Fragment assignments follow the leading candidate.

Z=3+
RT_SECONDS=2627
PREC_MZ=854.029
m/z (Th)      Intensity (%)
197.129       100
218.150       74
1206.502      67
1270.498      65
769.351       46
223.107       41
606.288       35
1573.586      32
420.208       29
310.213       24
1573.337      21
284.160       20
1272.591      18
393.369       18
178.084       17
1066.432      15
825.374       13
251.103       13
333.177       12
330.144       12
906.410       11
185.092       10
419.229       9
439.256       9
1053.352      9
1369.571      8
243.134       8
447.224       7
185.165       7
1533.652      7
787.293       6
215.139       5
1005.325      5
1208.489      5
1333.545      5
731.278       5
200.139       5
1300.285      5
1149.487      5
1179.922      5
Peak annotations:
218.150 → y2
333.177 → y3
420.208 → y4
606.288 → y5
769.351 → y6
906.410 → y7
1066.432 → y8
1270.498 → y10
1369.571 → y11
251.103 → b2
447.224 → b4
200.139 → y2-H2O
1206.502 → y10-CH4SO
1533.652 → y13-CH4SO
330.144 → b3-H2O
223.107 → a2
419.229 → a4
185.092 → internal SP
197.129 → internal PV
215.139 → internal IE-CO
243.134 → internal IE
284.160 → internal SPV
310.213 → internal PVI
439.256 → internal PVIE
Rank 1: YSPVIEC[Carbamidomethyl]NNNVGM[Oxidation]C[Carbamidomethyl]HYWSDAK (99%)
Mods: carbamidomethylation on C7, oxidation on M13 and carbamidomethylation on C14
Formula: C109H158N30O36S3
Intensity explained: 78%
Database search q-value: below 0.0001
Protein's organism: Schistosoma mansoni
Observed mass: 2559.065 Da
Order not fixed by the main ion series: Y1-S2, P3-V4, I5-N10, G12-M13, A20-K21

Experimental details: Derived from Schistosoma mansoni. Recorded for this sample: material: esophageal fragment; time: adult, 45 days after mouse infection. For digestion, trypsin was used.